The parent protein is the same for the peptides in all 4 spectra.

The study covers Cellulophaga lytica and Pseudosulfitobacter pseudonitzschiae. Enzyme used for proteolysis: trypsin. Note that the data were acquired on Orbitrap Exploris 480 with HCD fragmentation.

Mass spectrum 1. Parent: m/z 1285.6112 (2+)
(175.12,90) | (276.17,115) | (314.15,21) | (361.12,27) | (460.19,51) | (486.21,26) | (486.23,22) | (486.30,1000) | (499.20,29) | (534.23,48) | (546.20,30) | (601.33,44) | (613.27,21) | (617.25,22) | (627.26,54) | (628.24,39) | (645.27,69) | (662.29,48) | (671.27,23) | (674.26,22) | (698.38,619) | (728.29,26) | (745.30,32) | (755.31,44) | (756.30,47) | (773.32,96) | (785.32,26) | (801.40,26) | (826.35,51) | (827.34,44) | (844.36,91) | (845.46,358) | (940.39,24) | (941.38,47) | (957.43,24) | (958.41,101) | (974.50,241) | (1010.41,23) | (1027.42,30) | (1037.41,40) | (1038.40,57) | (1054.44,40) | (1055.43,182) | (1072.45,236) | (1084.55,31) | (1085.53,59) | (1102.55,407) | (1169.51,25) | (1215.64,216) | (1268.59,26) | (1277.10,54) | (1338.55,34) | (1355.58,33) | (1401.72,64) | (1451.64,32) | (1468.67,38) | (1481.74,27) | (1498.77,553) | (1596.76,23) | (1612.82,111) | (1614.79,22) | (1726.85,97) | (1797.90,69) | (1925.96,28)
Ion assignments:
m/z 175.12: y1
m/z 276.17: y2
m/z 314.15: internal GQQ
m/z 361.12: internal GMGD
m/z 460.19: b5
m/z 486.30: y4
m/z 499.20: b6-H2O
m/z 601.33: y5
m/z 627.26: b7-H2O
m/z 628.24: b7-NH3
m/z 645.27: b7
m/z 698.38: y6
m/z 755.31: b8-H2O
m/z 756.30: b8-NH3
m/z 773.32: b8
m/z 801.40: internal PWLQEF
m/z 826.35: b9-H2O
m/z 827.34: b9-NH3
m/z 844.36: b9
m/z 845.46: y7
m/z 940.39: b10-H2O
m/z 941.38: b10-NH3
m/z 958.41: b10
m/z 974.50: y8
m/z 1054.44: b11-H2O
m/z 1055.43: b11-NH3
m/z 1072.45: b11
m/z 1084.55: y9-H2O
m/z 1085.53: y9-NH3
m/z 1102.55: y9
m/z 1169.51: b12
m/z 1215.64: y10
m/z 1277.10: parent-NH3++
m/z 1338.55: b13-NH3
m/z 1355.58: b13
m/z 1401.72: y11
m/z 1451.64: b14-NH3
m/z 1468.67: b14
m/z 1481.74: y12-NH3
m/z 1498.77: y12
m/z 1612.82: y13
m/z 1726.85: y14
m/z 1797.90: y15
m/z 1925.96: y16
Shortlist:
1. VGMGDGQQANNPWLQEFPDPITR | 99%

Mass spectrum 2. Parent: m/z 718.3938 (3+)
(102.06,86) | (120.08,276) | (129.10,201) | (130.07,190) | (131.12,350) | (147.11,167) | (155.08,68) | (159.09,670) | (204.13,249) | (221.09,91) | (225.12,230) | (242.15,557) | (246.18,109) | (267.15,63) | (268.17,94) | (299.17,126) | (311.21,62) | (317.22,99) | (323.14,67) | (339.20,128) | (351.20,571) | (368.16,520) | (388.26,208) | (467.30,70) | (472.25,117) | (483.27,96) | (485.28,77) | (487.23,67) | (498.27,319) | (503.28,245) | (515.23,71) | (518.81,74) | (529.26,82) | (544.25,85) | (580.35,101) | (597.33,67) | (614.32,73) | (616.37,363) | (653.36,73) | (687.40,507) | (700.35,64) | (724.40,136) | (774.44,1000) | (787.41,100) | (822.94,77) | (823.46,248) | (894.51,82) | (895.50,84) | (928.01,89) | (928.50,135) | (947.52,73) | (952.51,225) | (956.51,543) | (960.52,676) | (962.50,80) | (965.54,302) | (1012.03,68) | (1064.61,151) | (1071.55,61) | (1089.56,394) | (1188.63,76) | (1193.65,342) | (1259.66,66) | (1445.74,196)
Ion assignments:
m/z 102.06: E immonium
m/z 129.10: y1-H2O
m/z 147.11: y1
m/z 155.08: internal GP
m/z 159.09: W immonium
m/z 225.12: b2-NH3
m/z 242.15: b2
m/z 246.18: y2
m/z 268.17: internal GPL
m/z 299.17: b3
m/z 317.22: y3
m/z 339.20: internal GPLA
m/z 388.26: y4
m/z 467.30: internal PLAKG
m/z 472.25: y9-NH3++
m/z 483.27: b10++
m/z 485.28: y5-H2O
m/z 503.28: y5
m/z 580.35: b6
m/z 597.33: b12++
m/z 616.37: y6
m/z 687.40: y7
m/z 774.44: y8
m/z 787.41: y15++
m/z 822.94: y16++
m/z 894.51: b9
m/z 928.01: y18++
m/z 928.50: y18++ 13C
m/z 947.52: b10-H2O
m/z 956.51: y19++
m/z 960.52: y9
m/z 965.54: b10
m/z 1012.03: y20-NH3++
m/z 1064.61: b11
m/z 1071.55: y10-H2O
m/z 1089.56: y10
m/z 1188.63: y11
m/z 1193.65: b12
m/z 1259.66: y12
m/z 1445.74: y14
Shortlist:
1. LQGPLAKGEAVEWSALDAAVK | 99%

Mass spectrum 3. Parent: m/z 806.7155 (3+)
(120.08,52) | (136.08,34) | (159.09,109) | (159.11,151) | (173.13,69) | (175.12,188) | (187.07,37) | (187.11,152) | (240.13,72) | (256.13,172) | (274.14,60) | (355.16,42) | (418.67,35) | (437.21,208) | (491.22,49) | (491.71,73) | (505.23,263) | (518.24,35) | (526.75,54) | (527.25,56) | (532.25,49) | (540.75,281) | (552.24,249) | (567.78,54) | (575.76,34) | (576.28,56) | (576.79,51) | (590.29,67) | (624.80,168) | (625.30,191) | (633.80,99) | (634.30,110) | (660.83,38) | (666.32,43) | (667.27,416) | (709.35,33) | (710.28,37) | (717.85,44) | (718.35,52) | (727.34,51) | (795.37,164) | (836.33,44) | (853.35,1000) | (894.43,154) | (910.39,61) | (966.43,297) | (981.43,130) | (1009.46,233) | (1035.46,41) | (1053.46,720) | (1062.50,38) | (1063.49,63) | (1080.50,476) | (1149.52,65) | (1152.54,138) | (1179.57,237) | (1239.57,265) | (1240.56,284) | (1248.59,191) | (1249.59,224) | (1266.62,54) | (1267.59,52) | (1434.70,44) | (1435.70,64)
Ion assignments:
m/z 120.08: F immonium
m/z 159.09: W immonium
m/z 159.11: a2
m/z 175.12: y1
m/z 187.07: internal DA
m/z 187.11: b2
m/z 256.13: internal SVS-H2O
m/z 274.14: internal SVS
m/z 418.67: y6-NH3++
m/z 437.21: y3
m/z 505.23: b9++
m/z 540.75: b10++
m/z 552.24: y4
m/z 590.29: b11++
m/z 624.80: b12-H2O++
m/z 625.30: b12-NH3++
m/z 633.80: b12++
m/z 634.30: b12++ 13C
m/z 666.32: b6
m/z 667.27: y5
m/z 717.85: b14-H2O++
m/z 718.35: b14-NH3++
m/z 795.37: b7
m/z 836.33: y6-NH3
m/z 853.35: y6
m/z 894.43: b8
m/z 966.43: y7
m/z 1009.46: b9
m/z 1035.46: y8-H2O
m/z 1053.46: y8
m/z 1062.50: b10-H2O
m/z 1080.50: b10
m/z 1152.54: y9
m/z 1179.57: b11
m/z 1239.57: y10
m/z 1240.56: y10 13C
m/z 1248.59: b12-H2O
m/z 1249.59: b12-H2O 13C
m/z 1266.62: b12
m/z 1434.70: b14-H2O
m/z 1435.70: b14-H2O 13C
Shortlist:
1. VSLDHNEVDAVSVSLWDDFDR | 99%

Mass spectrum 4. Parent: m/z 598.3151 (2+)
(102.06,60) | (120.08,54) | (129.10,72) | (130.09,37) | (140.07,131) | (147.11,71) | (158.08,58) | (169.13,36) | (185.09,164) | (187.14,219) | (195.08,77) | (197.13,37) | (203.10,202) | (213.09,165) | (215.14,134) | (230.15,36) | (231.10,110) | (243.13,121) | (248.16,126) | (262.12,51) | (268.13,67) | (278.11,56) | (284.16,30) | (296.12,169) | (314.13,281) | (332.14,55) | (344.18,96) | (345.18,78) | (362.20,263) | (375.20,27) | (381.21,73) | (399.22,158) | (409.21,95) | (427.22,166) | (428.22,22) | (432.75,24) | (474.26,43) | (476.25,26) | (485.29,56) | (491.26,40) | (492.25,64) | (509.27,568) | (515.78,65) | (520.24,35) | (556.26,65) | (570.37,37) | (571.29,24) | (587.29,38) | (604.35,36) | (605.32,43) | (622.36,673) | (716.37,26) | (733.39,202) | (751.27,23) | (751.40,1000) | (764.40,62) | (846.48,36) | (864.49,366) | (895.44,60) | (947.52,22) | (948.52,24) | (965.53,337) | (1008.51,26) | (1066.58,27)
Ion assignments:
m/z 102.06: a1
m/z 120.08: F immonium
m/z 129.10: y1-H2O
m/z 130.09: y1-NH3
m/z 147.11: y1
m/z 187.14: internal TL-CO
m/z 197.13: internal TL-H2O
m/z 203.10: a2
m/z 213.09: b2-H2O
m/z 215.14: internal TL
m/z 230.15: y2-H2O
m/z 231.10: b2
m/z 243.13: internal LE
m/z 248.16: y2
m/z 262.12: internal FN
m/z 314.13: b3-H2O
m/z 332.14: b3
m/z 344.18: internal TLE
m/z 345.18: y3-NH3
m/z 362.20: y3
m/z 375.20: internal IFN
m/z 427.22: b4-H2O
m/z 432.75: y7++
m/z 474.26: y8-H2O++
m/z 476.25: internal IFNT
m/z 491.26: y4-H2O
m/z 492.25: y4-NH3
m/z 509.27: y4
m/z 556.26: b5-H2O
m/z 604.35: y5-H2O
m/z 622.36: y5
m/z 733.39: y6-H2O
m/z 751.40: y6
m/z 846.48: y7-H2O
m/z 864.49: y7
m/z 947.52: y8-H2O
m/z 948.52: y8-H2O 13C
m/z 965.53: y8
m/z 1066.58: y9
Shortlist:
1. ETTLEIFNTK | 99%

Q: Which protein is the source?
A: 4Fe-4S ferredoxin iron-sulfur binding domain-containing protein (Celly_1857, F0RCI3, Cellulophaga lytica).

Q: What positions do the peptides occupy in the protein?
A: LQGPLAKGEAVEWSALDAAVK (150-170), VGMGDGQQANNPWLQEFPDPITR (581-603), ETTLEIFNTK (726-735), VSLDHNEVDAVSVSLWDDFDR (746-766).

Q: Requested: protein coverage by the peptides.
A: Covered: 75 of 1041 residues = 7%.